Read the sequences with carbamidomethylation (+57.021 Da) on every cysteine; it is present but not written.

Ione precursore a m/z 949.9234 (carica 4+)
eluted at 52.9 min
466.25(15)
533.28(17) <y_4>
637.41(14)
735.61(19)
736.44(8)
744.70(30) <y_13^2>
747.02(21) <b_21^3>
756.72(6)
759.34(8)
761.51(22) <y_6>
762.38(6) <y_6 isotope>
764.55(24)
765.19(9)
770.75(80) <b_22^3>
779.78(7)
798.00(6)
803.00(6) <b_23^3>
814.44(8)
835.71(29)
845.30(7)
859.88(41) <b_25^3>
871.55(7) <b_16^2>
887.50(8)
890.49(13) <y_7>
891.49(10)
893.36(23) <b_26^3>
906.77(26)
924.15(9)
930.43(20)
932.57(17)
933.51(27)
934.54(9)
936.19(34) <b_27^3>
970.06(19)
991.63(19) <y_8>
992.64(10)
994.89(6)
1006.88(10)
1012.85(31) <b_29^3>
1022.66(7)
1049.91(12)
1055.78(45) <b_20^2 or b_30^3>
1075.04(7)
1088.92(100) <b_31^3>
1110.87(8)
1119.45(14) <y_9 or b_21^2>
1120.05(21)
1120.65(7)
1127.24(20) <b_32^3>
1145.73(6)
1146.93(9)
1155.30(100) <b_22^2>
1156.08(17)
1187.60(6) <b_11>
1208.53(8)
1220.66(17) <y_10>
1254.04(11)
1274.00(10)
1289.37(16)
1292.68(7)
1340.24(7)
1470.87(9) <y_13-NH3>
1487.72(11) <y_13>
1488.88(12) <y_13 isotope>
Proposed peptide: GHDDDSSSKEEPAKEEAPAEQAPVATQTEEVDENR with an M+1 precursor (likely, 75%) / GHDDDSSSKEEPAKEEAPAEQ(deam)APVATQTEEVDENR (long shot, 10%) / other (long shot, 15%)
The 1 Da shift has two readings: isotope or deamidation.
Source protein: Dihydrolipoyllysine-residue acetyltransferase component of pyruvate dehydrogenase complex (pdhC, Q59821) | Position in protein: 88-122 | Protein's organism: Staphylococcus aureus | Observed mass: 3795.664 Da (M+1 peak)

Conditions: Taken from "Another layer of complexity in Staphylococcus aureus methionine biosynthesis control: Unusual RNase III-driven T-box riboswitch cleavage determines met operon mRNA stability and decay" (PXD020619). Organism of origin: Staphylococcus aureus subsp. aureus str. Newman. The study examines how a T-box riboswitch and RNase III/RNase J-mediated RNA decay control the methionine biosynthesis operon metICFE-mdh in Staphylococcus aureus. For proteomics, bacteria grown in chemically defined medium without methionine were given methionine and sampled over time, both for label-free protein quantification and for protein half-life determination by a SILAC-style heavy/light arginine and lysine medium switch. Digestion enzyme: trypsin. MS/MS fragmentation: CID. Fragment tolerance: 0.5 m/z.